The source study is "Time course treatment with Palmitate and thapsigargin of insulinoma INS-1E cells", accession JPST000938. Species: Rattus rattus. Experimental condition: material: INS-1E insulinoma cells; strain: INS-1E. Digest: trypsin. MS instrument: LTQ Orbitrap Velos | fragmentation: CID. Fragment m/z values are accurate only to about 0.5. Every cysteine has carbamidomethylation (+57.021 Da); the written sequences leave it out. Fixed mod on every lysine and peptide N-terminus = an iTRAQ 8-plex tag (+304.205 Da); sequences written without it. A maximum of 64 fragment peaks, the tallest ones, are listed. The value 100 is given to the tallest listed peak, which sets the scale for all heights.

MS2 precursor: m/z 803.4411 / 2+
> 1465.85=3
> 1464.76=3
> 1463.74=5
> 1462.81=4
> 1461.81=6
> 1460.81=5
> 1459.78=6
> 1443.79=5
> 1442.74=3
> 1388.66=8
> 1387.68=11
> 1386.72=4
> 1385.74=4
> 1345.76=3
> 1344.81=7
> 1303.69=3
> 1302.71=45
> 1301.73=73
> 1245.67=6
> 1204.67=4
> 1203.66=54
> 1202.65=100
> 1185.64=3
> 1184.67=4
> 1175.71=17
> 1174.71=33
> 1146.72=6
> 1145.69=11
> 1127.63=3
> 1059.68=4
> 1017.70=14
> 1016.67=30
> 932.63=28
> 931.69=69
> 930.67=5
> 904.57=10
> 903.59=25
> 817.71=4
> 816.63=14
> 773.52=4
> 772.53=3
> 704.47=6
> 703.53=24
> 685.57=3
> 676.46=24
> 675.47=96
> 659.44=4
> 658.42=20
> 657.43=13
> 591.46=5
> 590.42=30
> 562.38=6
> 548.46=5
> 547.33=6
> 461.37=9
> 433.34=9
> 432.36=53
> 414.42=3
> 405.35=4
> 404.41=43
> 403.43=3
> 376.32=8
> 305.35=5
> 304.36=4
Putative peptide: VGELLDQDAVSR
Certainty: firm, 99%
Formula: C61[13C]7H116N19[15N]O24
Monoisotopic mass: 1604.8677 Da
Bond coverage: 10 of 11
Measured neutral mass: 1604.868 Da
Order not shown by the fragments: S11-R12
Fragment annotation: a1 376.32, b1 404.41, b1 M+1 405.35, y4-H2O 414.42, y4 432.36, b2 461.37, y5 547.33, a3 562.38, b3 590.42, b3 M+1 591.46, y6-H2O 657.43, y6-NH3 658.42, y6-NH3 M+1 659.44, y6 675.47, y6 M+1 676.46, b4-H2O 685.57, b4 703.53, b4 M+1 704.47, y7-H2O 772.53, y7-NH3 773.52, b5 816.63, b5 M+1 817.71, y8 903.59, y8 M+1 904.57, b6 931.69, b6 M+1 932.63, y9 1016.67, y9 M+1 1017.70, b7 1059.68, y10-H2O 1127.63, y10 1145.69, b8 1174.71, b8 M+1 1175.71, y11-H2O 1184.67, y11 1202.65, y11 M+1 1203.66, b9 1245.67, b10 1344.81, b10 M+1 1345.76